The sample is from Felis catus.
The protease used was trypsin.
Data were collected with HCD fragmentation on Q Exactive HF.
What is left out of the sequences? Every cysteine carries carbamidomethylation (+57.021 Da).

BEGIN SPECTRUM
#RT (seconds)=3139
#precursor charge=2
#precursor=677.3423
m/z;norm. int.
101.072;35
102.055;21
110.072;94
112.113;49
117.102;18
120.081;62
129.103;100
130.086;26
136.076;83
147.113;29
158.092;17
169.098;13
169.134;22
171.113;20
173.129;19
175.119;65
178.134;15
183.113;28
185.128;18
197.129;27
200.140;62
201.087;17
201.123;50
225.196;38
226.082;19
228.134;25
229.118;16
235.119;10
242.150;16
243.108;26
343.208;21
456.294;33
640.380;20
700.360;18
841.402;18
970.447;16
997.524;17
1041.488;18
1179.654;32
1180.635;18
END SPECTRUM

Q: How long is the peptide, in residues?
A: It has 11 residues.

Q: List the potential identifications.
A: LAQAEFYVCPR [0.99]

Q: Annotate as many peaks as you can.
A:
  175.119 y1 +R
  841.402 y6
  970.447 y7 +E
  1041.488 y8 +A
  185.128 b2 +LA
  158.092 y1-NH3
  101.072 immonium Q
  102.055 immonium E
  120.081 immonium F
  136.076 immonium Y

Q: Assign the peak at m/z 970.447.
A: The signal at m/z 970.447 is annotated y7: the last 7 residues (EFYVCPR), charge 1+.

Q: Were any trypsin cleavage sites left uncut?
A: No missed cleavages.

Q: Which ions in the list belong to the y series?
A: y1, y6, y7 and y8.